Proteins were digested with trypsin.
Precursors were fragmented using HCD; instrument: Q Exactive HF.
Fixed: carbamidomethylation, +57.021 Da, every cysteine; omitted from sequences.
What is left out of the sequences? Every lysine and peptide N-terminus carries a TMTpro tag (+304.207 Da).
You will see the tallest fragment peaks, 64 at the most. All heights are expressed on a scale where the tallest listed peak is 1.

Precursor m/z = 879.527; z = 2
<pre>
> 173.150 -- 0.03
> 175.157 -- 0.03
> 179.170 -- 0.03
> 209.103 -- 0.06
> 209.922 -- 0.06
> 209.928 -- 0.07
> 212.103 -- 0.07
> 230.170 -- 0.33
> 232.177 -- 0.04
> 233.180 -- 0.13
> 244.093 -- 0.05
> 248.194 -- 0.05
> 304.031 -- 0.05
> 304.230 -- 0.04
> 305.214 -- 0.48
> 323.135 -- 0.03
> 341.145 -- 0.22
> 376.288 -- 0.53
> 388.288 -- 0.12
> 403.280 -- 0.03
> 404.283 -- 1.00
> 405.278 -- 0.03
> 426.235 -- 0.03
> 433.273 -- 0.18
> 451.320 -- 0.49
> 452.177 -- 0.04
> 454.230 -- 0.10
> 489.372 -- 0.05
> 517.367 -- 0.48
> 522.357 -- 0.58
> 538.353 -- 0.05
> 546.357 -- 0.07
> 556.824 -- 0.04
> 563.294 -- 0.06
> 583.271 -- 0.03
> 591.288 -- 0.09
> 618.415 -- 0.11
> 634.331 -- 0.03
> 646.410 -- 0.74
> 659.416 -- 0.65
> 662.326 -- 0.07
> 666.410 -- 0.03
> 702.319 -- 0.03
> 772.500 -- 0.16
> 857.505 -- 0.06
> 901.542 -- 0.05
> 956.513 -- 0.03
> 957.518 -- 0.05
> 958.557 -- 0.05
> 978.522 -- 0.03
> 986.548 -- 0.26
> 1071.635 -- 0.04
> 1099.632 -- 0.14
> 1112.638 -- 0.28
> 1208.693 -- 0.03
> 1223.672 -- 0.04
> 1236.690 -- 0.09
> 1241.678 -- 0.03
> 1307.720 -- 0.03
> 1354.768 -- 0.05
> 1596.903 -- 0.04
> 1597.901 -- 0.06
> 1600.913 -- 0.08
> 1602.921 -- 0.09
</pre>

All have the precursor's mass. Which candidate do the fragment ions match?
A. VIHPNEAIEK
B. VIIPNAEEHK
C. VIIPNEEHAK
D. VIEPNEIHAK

Choice D (VIEPNEIHAK). Matches (b and y ions) = 7 for A, 6 for B, 10 for C and 17 for D.

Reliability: confident, 99%
Fragment matches: y1 at 451.320 | y2 at 522.357 | y3 at 659.416 | y4 at 772.500 | y5 at 901.542 | y7 at 1112.638 | y7(2+) at 556.824 | y8 at 1241.678 | y9 at 1354.768 | b1 at 404.283 | b2 at 517.367 | b3 at 646.410 | b5 at 857.505 | b6 at 986.548 | b7 at 1099.632 | b8 at 1236.690 | b9 at 1307.720 | y8-H2O at 1223.672 | a1 at 376.288 | a2 at 489.372 | a3 at 618.415 | a6 at 958.557 | a7 at 1071.635 | a8 at 1208.693 | int. HA at 209.103 | int. PN at 212.103 | int. NE at 244.093 | int. EPN-H2O at 323.135 | int. EPN at 341.145 | int. IEPN at 454.230 | int. PNEIH at 591.288 | int. PNEIHA at 662.326 | tag ion at 305.214